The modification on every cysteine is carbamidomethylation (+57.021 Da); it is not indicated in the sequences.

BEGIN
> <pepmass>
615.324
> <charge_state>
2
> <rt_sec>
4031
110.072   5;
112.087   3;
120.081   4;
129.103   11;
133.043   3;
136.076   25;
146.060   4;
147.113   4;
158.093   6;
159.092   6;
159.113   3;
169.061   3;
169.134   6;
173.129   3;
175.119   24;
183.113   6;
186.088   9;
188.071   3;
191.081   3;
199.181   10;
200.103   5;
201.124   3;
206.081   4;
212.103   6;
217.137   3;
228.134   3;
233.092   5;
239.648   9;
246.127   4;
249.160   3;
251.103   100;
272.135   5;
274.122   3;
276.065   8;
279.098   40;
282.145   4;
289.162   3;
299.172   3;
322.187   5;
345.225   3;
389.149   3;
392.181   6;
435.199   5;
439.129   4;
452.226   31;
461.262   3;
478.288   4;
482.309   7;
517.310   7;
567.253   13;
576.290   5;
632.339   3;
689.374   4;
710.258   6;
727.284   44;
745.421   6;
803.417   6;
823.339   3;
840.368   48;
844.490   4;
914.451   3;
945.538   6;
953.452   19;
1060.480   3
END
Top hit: (pyro)-QVAQNLDRFR, 90%
Modifications: cyclisation to pyroglutamate on the N-terminus
Calculated mass: 1228.6313 Da
Explained intensity: 12%
Bonds covered: 4 of 9
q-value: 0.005
Protein's organism: Mus musculus
Observed mass: 1228.633 Da
Stretches of unproven order: Q1-A3, Q4-D7
Peaks accounted for: 175.12 y1; 322.19 y2; 478.29 y3; 282.15 b3; 158.09 y1-NH3; 461.26 y3-NH3; 576.29 y4-NH3; 689.37 y5-NH3; 803.42 y6-NH3; 183.11 a2; 112.09 imm. R-NH3; 120.08 imm. F

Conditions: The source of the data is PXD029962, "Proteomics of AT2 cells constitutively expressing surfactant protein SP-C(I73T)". Sample organism: Mus musculus. Protease used: trypsin. Instrument: Q Exactive HF; fragmentation: HCD.